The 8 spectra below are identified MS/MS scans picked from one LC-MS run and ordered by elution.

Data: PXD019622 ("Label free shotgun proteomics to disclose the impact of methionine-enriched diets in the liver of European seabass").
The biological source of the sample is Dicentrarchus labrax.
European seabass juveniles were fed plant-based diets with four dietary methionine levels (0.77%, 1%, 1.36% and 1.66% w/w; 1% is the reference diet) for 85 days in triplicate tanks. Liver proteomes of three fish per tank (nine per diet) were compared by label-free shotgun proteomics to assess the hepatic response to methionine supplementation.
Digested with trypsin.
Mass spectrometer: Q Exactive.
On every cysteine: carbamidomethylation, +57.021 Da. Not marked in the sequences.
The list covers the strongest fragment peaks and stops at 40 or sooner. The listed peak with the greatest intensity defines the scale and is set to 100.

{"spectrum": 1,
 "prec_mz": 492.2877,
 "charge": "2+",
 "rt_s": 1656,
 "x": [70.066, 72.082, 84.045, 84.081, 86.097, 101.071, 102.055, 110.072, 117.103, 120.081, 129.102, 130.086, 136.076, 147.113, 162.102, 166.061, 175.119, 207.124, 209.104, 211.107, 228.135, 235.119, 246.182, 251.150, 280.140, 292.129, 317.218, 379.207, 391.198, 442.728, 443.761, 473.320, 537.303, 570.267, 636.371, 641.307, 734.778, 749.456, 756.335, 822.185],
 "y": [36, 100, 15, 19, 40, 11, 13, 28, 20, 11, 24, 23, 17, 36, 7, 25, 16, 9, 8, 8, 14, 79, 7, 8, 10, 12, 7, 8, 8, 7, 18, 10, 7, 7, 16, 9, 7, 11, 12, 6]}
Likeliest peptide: PHIVGYAVK (prob. 99%)
Matched intensity: 69% | Measured neutral mass: 982.561 Da
Peak labels: 72.082 = imm. V | 235.119 = b2 | 86.097 = imm. L/I | 70.066 = imm. P | 147.113 = y1 | 110.072 = imm. H | 129.102 = y1-H2O | 130.086 = y1-NH3 | 84.081 = imm. K-NH3 | 443.761 = y8^2 | 136.076 = imm. Y | 636.371 = y6 | 292.129 = GYA internal | 749.456 = y7 | 207.124 = a2 | 251.150 = HI internal | 391.198 = VGYA internal | 317.218 = y3 | 537.303 = y5 | 246.182 = y2

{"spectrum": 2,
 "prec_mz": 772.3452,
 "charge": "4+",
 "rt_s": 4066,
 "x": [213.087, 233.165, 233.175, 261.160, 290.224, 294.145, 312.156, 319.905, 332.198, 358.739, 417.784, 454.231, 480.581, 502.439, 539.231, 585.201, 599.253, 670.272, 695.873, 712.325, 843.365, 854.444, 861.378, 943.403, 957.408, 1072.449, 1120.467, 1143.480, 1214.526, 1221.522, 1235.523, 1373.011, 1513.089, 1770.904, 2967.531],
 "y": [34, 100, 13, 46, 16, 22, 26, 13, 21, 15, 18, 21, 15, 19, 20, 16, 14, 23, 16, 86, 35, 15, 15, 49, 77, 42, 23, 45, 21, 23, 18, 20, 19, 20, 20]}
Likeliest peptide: FIAVN(deam)GATAHPHYDPDGTTYNMGNSYGSK (prob. 90%)
Matched intensity: 47% | Measured neutral mass: 3085.352 Da
Peak labels: 233.165 = a2 | 712.325 = y7 | 957.408 = y9 | 261.160 = b2 | 843.365 = y8 | 213.087 = DP internal | 1221.522 = y11 | 1120.467 = y10 | 332.198 = b3 | 454.231 = y4

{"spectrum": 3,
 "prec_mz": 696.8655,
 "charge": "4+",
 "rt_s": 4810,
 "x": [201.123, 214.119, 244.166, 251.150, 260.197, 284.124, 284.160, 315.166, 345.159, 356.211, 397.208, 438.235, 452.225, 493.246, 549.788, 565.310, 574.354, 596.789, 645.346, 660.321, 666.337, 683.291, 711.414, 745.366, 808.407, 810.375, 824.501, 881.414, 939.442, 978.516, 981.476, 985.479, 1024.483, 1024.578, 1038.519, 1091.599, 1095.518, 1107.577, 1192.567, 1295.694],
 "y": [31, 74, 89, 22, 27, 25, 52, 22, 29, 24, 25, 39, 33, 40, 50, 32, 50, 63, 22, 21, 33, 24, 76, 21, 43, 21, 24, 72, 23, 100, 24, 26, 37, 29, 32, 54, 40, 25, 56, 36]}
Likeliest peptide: VNMAHLCIVGSHAVN(deam)GVAEIHSNIIK (prob. 90%)
Matched intensity: 41% | Measured neutral mass: 2783.433 Da
Peak labels: 244.166 = y4^2 | 711.414 = y6 | 214.119 = b2 | 574.354 = y5 | 1295.694 = y12 | 666.337 = b6 | 452.225 = IHSN internal | 1038.519 = b9 | 345.159 = b3 | 1024.578 = y9 | 260.197 = y2 | 1107.577 = y21-H2O^2 | 356.211 = y6^2 | 824.501 = y7 | 315.166 = SNI internal | 745.366 = b14^2 | 660.321 = b12^2

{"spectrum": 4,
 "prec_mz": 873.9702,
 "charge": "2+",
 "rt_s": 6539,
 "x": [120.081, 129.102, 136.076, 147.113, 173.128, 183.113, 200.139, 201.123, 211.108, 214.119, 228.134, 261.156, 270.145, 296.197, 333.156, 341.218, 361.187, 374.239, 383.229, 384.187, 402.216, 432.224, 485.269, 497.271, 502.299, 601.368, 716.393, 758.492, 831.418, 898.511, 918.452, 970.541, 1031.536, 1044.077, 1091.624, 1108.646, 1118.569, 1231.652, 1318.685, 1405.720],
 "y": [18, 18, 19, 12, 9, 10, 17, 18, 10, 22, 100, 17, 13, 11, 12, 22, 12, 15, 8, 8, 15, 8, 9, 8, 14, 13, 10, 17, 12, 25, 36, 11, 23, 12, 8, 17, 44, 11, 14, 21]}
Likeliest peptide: INLSSLSLSDDVQLNK isolated at M+1 (prob. 99%)
Matched intensity: 66% | Measured neutral mass: 1745.926 Da (M+1 peak)
Peak labels: 228.134 = b2 | 1118.569 = y10 | 918.452 = y8 | 1031.536 = y9 | 341.218 = b3 | 1405.720 = y13 | 129.102 = y1-H2O | 201.123 = LS internal | 261.156 = y2 | 200.139 = a2 | 374.239 = y3 | 1318.685 = y12 | 502.299 = y4 | 601.368 = y5 | 831.418 = y7 | 147.113 = y1 | 1231.652 = y11 | 211.108 = b2-NH3 | 183.113 = LS-H2O internal | 716.393 = y6 | 485.269 = y4-NH3 | 173.128 = LS-CO internal | 497.271 = b5-H2O

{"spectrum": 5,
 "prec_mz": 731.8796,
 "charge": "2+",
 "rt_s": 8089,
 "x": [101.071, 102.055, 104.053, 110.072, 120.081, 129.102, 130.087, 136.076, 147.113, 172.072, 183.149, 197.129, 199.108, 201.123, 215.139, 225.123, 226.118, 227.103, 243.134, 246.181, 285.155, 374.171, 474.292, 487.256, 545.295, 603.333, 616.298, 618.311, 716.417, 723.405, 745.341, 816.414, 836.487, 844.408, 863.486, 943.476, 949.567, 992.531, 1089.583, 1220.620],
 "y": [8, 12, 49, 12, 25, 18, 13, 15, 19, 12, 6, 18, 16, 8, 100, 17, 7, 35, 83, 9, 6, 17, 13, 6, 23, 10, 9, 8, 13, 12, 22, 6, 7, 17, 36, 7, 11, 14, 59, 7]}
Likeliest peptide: EIMPQ(deam)FLEEVVK (prob. 99%)
Matched intensity: 80% | Measured neutral mass: 1461.745 Da
Peak labels: 215.139 = a2 | 243.134 = b2 | 1089.583 = y9 | 104.053 = imm. M | 863.486 = y7 | 227.103 = PQ(deam) internal | 120.081 = imm. F | 545.295 = y9^2 | 745.341 = PQ(deam)FLEE internal | 147.113 = y1 | 129.102 = y1-H2O | 225.123 = b2-H2O | 374.171 = b3 | 199.108 = PQ(deam)-CO internal | 992.531 = y8 | 130.087 = y1-NH3 | 716.417 = y6 | 474.292 = y4 | 102.055 = a1 | 603.333 = y5 | 616.298 = PQ(deam)FLE internal | 246.181 = y2 | 1220.620 = y10 | 487.256 = PQ(deam)FL internal

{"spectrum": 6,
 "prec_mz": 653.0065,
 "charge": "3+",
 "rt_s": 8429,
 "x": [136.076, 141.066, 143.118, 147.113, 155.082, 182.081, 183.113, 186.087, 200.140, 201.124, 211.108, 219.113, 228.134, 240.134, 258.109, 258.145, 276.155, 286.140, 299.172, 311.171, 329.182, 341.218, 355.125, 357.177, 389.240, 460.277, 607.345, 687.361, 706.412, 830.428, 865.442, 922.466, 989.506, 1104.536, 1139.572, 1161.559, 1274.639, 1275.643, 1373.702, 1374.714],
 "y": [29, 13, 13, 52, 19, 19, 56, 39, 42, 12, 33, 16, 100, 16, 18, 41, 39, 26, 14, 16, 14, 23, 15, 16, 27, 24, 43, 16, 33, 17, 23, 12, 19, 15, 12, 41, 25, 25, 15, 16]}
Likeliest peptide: LNAGEVVIGDGGFVFALEK + a sodium ion in place of a proton (+21.982 Da) (site open) (prob. 90%)
Measured neutral mass: 1955.998 Da
Peak labels: 228.134 = b2 | 147.113 = y1 | 607.345 = y5 | 200.140 = a2 | 1161.559 = y11 | 258.145 = y2-H2O | 186.087 = NA internal | 276.155 = y2 | 211.108 = b2-NH3 | 706.412 = y6 | 389.240 = y3 | 286.140 = GEV internal | 1275.643 = y12 isotope | 1274.639 = y12 | 460.277 = y4 | 865.442 = y17^2 | 258.109 = AGE internal | 357.177 = AGEV internal | 687.361 = y13^2 | 1374.714 = y13 isotope | 219.113 = FA internal | 1104.536 = b12 | 1373.702 = y13 | 299.172 = b3 | 922.466 = y18^2

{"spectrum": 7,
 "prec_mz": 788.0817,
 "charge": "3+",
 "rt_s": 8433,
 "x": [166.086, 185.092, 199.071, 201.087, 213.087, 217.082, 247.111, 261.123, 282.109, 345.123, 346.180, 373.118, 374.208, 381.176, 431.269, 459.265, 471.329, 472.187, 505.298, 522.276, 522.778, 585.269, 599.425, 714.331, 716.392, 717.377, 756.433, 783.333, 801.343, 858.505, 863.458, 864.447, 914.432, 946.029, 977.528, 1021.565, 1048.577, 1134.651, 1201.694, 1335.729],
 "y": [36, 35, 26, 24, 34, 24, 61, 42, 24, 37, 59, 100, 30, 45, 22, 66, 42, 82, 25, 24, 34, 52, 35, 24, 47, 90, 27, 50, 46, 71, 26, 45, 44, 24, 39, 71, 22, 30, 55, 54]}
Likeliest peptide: VM(ox)VIPSLSEAEAAALFPN(deam)GVTTK (prob. 85%) or something unlisted (prob. 15%)
Matched intensity: 26% | Measured neutral mass: 2361.223 Da
Peak labels: 717.377 = y7 | 459.265 = b4 | 247.111 = b2 | 346.180 = b3 | 864.447 = y8 | 977.528 = y9 | 756.433 = b7 | 505.298 = y5 | 1048.577 = y10 | 431.269 = a4

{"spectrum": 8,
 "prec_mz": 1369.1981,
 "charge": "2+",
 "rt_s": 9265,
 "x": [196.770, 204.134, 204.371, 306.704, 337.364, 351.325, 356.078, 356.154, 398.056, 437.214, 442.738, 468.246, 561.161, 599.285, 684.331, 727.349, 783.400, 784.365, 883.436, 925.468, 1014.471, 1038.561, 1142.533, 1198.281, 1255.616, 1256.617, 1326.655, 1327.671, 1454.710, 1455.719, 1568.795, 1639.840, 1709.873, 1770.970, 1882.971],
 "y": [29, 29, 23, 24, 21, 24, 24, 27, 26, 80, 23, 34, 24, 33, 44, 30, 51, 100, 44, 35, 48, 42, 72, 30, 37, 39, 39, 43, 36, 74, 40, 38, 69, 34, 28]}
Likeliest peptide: TAAPGGGSVSAAVAALGAALGAMVGQMTYGK isolated at M+2 (prob. 90%)
Matched intensity: 54% | Measured neutral mass: 2736.382 Da (M+2 peak)
Peak labels: 784.365 = y7 | 437.214 = b6-H2O | 1455.719 = y15 isotope | 1142.533 = y11 | 1709.873 = y18 | 1014.471 = y9 | 883.436 = y8 | 1256.617 = y12 isotope | 1326.655 = y13 | 1255.616 = y12 | 1454.710 = y15 | 468.246 = y4 | 727.349 = y6 | 204.134 = y2 | 356.154 = PGGGS internal